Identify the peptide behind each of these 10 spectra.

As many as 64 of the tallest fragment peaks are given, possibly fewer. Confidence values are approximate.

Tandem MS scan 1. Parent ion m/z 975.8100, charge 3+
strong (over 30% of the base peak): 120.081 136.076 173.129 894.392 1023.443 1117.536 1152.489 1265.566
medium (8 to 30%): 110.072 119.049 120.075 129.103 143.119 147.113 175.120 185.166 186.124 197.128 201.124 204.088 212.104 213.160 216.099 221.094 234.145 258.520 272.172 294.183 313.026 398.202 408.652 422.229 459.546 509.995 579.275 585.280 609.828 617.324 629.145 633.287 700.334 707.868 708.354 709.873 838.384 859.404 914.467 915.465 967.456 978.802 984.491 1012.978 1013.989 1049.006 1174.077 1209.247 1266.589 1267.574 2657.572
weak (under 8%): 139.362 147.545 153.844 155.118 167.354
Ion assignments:
110.072	imm. H
120.081	imm. F
129.103	y1-H2O+
136.076	imm. Y
147.113	y1+
173.129	a2+
185.166	int. VL-CO
197.128	int. PV
201.124	b2+
213.160	int. VL
216.099	int. SQ
234.145	y2+
294.183	int. PPV
398.202	b4-H2O+
422.229	y4+
579.275	b5+
585.280	y5+
617.324	b12-NH3++
633.287	y11++
894.392	y8+
984.491	y17++
1012.978	y18++
1023.443	y9+
1152.489	y10+
1265.566	y11+
Proposed sequence: SISQYLHAGPPVYFVLEEGHDYTSSK selected as M+1
Reliability: 90%
Molecular formula: C134H194N32O42
Organism: Homo sapiens

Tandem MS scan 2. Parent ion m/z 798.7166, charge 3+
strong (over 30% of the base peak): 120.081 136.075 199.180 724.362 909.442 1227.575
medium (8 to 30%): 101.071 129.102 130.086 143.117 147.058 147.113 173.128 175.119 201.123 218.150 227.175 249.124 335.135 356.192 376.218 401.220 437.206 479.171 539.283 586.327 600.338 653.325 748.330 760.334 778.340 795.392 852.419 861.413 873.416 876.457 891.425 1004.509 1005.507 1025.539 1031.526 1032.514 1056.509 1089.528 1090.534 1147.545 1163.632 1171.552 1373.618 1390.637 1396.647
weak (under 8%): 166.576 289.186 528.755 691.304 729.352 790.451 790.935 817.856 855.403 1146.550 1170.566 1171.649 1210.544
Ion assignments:
101.071	imm. Q
120.081	imm. F
129.102	a1+
130.086	y1-NH3+
136.075	imm. Y
147.113	y1+
201.123	y2-NH3+
218.150	y2+
289.186	y3+
335.135	int. YGN
376.218	y4+
401.220	b3+
528.755	y10++
539.283	y5+
653.325	y6+
724.362	y7+
852.419	y8+
873.416	b9-H2O+
891.425	b9+
909.442	y9+
1004.509	b10+
1005.507	b10+ iso1
1056.509	y10+
1210.544	y12-NH3+
1227.575	y12+
1373.618	y13-NH3+
1390.637	y13+
Proposed sequence: [+43.0058]-IIMTSSASGIYGNFGQANYSAAK
Reliability: 99%
Molecular formula: C104H160N28O35S
Organism: Homo sapiens

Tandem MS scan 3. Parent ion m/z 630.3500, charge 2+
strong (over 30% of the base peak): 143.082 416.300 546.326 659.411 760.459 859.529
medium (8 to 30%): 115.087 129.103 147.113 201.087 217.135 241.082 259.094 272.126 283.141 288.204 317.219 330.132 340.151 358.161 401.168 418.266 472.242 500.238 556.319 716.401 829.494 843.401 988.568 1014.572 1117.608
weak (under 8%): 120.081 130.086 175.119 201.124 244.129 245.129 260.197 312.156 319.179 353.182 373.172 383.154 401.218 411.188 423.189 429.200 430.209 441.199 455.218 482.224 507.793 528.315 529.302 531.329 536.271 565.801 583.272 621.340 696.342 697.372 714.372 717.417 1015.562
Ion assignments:
115.087	a2+
129.103	y1-H2O+
130.086	y1-NH3+
143.082	b2+
147.113	y1+
201.087	int. AE
201.124	int. VT
241.082	int. EE-H2O
244.129	a3+
259.094	int. EE
260.197	y2+
272.126	b3+
317.219	y3+
330.132	int. AEE
340.151	int. EEV-H2O
358.161	int. EEV
373.172	a4+
383.154	b4-H2O+
401.168	b4+
418.266	y4+
429.200	int. AEEV
472.242	a5+
482.224	b5-H2O+
500.238	b5+
528.315	y5-H2O+
529.302	y5-NH3+
546.326	y5+
583.272	b6-H2O+
621.340	p-H2O++
659.411	y6+
714.372	b7+
760.459	y7+
859.529	y8+
988.568	y9+
1117.608	y10+
Proposed sequence: AAEEVTLQTGIK
Reliability: 99%
Molecular formula: C54H94N14O20
Organism: Homo sapiens

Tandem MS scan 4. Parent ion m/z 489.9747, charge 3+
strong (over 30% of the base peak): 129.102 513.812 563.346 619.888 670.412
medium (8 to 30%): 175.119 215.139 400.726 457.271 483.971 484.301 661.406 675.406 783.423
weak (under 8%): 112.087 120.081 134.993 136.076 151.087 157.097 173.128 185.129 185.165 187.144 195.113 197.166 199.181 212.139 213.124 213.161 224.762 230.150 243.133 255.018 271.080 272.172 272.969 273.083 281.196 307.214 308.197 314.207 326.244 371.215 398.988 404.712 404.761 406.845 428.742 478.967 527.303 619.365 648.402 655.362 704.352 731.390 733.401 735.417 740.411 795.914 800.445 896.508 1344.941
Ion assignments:
112.087	imm. R-NH3
129.102	int. GV-CO
157.097	int. GV
175.119	y1+
185.165	int. LV-CO
187.144	int. TL-CO
212.139	b2-H2O+
213.124	b2-NH3+
213.161	int. LV
215.139	int. TL
230.150	b2+
314.207	int. TLV
326.244	int. LVL
371.215	y3-NH3+
400.726	y8++
457.271	y9++
483.971	p-H2O+++
484.301	p-NH3+++
513.812	y10++
527.303	y5-NH3+
563.346	y11++
619.888	y12++
655.362	y6-NH3+
661.406	y13-H2O++
670.412	y13++
783.423	y8-NH3+
800.445	y8+
896.508	y9-NH3+
Proposed sequence: KTLVLIGAQGVGRR
Reliability: 99%
Molecular formula: C64H118N22O17

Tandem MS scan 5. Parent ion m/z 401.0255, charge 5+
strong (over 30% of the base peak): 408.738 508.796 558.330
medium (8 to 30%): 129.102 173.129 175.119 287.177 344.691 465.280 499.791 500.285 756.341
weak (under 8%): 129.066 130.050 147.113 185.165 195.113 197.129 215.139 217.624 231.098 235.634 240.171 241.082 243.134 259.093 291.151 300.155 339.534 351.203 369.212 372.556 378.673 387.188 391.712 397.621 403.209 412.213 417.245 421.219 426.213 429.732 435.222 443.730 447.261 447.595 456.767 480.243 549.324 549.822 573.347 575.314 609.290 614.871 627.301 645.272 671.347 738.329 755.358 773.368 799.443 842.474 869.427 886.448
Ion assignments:
129.102	b2++
175.119	y1+
215.139	int. EL-CO
231.098	int. EE-CO
240.171	b2-NH3+
241.082	int. EE-H2O
243.134	int. EL
259.093	int. EE
287.177	y4++
339.534	y8+++
344.691	y5++
369.212	b3-NH3+
372.556	y9+++
378.673	b6-NH3++
387.188	b6++
397.621	p-NH3^5
408.738	y6++
417.245	y3+
443.730	b7++
456.767	y7-NH3++
465.280	y7++
499.791	y8-H2O++
500.285	y8-NH3++
508.796	y8++
549.324	y9-H2O++
549.822	y9-NH3++
558.330	y9++
573.347	y4+
614.871	y10++
627.301	b5-NH3+
671.347	y5-NH3+
755.358	b6-H2O+
756.341	b6-NH3+
773.368	b6+
799.443	y6-NH3+
869.427	b7-NH3+
886.448	b7+
Proposed sequence: KKEEEELVSLKDRIER
Reliability: 99%
Molecular formula: C85H149N25O30
Organism: Homo sapiens

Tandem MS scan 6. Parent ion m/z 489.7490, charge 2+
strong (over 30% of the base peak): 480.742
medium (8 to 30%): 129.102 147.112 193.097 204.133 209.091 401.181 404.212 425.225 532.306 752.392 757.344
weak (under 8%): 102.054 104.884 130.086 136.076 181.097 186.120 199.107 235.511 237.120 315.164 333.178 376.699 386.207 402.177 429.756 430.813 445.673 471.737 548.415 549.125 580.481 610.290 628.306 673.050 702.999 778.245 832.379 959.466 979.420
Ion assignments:
102.054	a1+
129.102	y1-H2O+
130.086	y1-NH3+
136.076	imm. Y
147.112	y1+
199.107	a2+
204.133	y2+
209.091	b2-H2O+
315.164	y3-H2O+
333.178	y3+
376.699	y7++
404.212	y4+
425.225	y8++
480.742	p-H2O++
532.306	y5+
628.306	b6-H2O+
752.392	y7+
757.344	b7-H2O+
832.379	b8+
Proposed sequence: EPGYKAEGK
Reliability: 99%
Molecular formula: C43H67N11O15
Organism: Homo sapiens

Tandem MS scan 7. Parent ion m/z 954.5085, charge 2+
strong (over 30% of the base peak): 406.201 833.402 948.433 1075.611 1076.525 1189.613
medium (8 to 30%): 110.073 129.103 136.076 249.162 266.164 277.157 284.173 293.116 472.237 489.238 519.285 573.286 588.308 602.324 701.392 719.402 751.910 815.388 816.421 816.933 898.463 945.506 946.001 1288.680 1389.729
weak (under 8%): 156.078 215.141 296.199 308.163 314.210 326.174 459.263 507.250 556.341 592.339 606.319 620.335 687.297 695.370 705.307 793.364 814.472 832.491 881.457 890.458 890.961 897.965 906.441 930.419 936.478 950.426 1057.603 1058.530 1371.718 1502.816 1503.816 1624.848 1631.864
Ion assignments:
110.073	imm. H
129.103	y1-H2O+
136.076	imm. Y
215.141	int. LT
249.162	a2+
266.164	y2-H2O+
277.157	b2+
284.173	y2+
293.116	int. YE
296.199	int. LTV-H2O
314.210	int. LTV
406.201	b3+
472.237	y4+
507.250	int. YELT
519.285	b4+
573.286	y5+
592.339	a5+
602.324	b5-H2O+
620.335	b5+
687.297	int. PYTGMH
695.370	y12++
701.392	b6-H2O+
719.402	b6+
751.910	y13++
814.472	b7-H2O+
815.388	y7-H2O+
832.491	b7+
833.402	y7+
881.457	b15++
897.965	y15++
898.463	y15++ iso1
930.419	y8-H2O+
945.506	p-H2O++
946.001	p-NH3++
948.433	y8+
1057.603	b9-H2O+
1075.611	b9+
1076.525	y9+
1189.613	y10+
1288.680	y11+
1371.718	y12-H2O+
1389.729	y12+
1502.816	y13+
1624.848	b14+
1631.864	y14+
Proposed sequence: IYELTVLKDPYTGMHK
Reliability: 99%
Molecular formula: C88H138N20O25S
Organism: Homo sapiens

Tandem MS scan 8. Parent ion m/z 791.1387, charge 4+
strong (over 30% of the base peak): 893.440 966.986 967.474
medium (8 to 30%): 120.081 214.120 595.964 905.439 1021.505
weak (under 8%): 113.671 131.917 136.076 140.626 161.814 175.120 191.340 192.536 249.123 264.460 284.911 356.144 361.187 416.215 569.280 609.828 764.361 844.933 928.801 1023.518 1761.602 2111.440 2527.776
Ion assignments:
120.081	imm. F
136.076	imm. Y
175.120	y1+
214.120	b2+
361.187	b3+
416.215	int. TNSL
569.280	y4+
595.964	y14+++
893.440	y14++
905.439	y23+++
966.986	y15++
1021.505	y26+++
1023.518	y16++
Proposed sequence: VNFSPPGDTNSLFPGTWYLERVDEQHR
Reliability: 90%
Molecular formula: C142H205N39O44
Organism: Homo sapiens

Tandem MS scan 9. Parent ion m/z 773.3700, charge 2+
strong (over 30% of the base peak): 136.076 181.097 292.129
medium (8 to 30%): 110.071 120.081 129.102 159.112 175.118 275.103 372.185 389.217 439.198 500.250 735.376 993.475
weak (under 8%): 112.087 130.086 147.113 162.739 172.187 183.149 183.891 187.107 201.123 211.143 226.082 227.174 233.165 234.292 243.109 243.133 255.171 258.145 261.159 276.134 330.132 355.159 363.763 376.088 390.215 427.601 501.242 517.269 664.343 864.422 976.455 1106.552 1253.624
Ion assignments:
120.081	imm. F
129.102	y1-H2O+
130.086	y1-NH3+
136.076	imm. Y
147.113	y1+
233.165	int. FI-CO
243.109	int. QN
243.133	int. IE
258.145	y2-NH3+
261.159	int. FI
275.103	b2-NH3+
276.134	int. QF
292.129	b2+
330.132	int. EEA
372.185	y3-NH3+
389.217	y3+
439.198	b3+
500.250	y4-NH3+
517.269	y4+
664.343	y5+
735.376	y6+
864.422	y7+
976.455	y8-NH3+
993.475	y8+
1106.552	y9+
1253.624	y10+
Proposed sequence: YQFIEEAFQNQK selected as M+1
Reliability: 90%
Molecular formula: C71H101N17O22

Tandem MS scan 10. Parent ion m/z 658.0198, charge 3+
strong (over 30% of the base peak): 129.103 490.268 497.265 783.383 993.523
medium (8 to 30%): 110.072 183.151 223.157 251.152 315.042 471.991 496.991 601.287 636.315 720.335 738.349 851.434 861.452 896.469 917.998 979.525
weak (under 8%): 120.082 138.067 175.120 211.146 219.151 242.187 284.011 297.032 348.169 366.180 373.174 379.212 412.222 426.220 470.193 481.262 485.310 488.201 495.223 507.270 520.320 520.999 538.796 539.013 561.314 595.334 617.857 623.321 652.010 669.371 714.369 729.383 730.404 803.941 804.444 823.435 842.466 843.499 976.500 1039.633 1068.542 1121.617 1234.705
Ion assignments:
110.072	imm. H
120.082	imm. F
175.120	y1+
183.151	int. PL-CO
211.146	int. PL
223.157	a2+
242.187	int. LK
251.152	b2+
348.169	b3-H2O+
366.180	b3+
373.174	int. DEK
379.212	y3+
426.220	b7++
481.262	b8-H2O++
485.310	int. KDLK
488.201	int. DEKD
490.268	b8++
495.223	b4+
497.265	y8++
507.270	y4+
538.796	b9++
561.314	y9++
595.334	b10++
617.857	y10++
623.321	b5+
636.315	y5+
652.010	p-H2O+++
720.335	b6-H2O+
738.349	b6+
783.383	y6+
803.941	y13++
804.444	y13++ iso1
823.435	a7+
851.434	b7+
861.452	y14++
896.469	y7+
917.998	y15++
976.500	y8-NH3+
979.525	b8+
993.523	y8+
1121.617	y9+
1234.705	y10+
Proposed sequence: HLDEKDLKPLFEQFGR
Reliability: 99%
Molecular formula: C90H138N24O26
Organism: Homo sapiens

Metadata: Taxonomy: Homo sapiens. Digest: trypsin. Fragmented by HCD.